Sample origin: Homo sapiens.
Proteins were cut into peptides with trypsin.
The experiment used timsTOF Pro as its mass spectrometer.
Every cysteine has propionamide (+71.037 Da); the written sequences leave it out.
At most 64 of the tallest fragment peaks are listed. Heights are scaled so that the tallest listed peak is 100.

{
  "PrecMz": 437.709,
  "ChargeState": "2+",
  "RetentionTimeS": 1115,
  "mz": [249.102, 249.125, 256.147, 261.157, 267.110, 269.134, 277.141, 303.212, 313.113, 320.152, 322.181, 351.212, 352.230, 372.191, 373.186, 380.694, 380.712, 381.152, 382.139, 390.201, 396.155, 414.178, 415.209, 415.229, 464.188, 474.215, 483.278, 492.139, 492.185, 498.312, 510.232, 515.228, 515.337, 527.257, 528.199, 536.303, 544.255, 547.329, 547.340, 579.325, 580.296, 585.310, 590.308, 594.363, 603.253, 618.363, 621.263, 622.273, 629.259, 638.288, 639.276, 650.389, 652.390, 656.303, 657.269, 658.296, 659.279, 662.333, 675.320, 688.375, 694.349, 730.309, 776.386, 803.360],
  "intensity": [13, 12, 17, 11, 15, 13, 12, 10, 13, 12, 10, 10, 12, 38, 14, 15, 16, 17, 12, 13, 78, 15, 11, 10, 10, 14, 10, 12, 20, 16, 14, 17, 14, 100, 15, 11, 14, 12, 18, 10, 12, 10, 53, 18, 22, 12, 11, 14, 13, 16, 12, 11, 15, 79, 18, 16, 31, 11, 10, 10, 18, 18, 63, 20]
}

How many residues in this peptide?
7 amino acid residues.

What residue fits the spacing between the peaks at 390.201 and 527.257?
The two peaks differ by 137.056; this matches histidine (H), residue mass 137.059.

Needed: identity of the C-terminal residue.
The residue is lysine (K).

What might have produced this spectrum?
AFEHENK
Match confidence: high, 99%
Close rivals: none found

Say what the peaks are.
y4 527.257; y5 656.303; internal EHE 396.155; y3-H2O 372.191; y6 803.360; internal HEN 381.152; y5-H2O 638.288; internal FEH 414.178; y4-NH3 510.232; y3 390.201; y5-NH3 639.276; y2 261.157

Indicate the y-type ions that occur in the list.
y2, y3, y4, y5 and y6.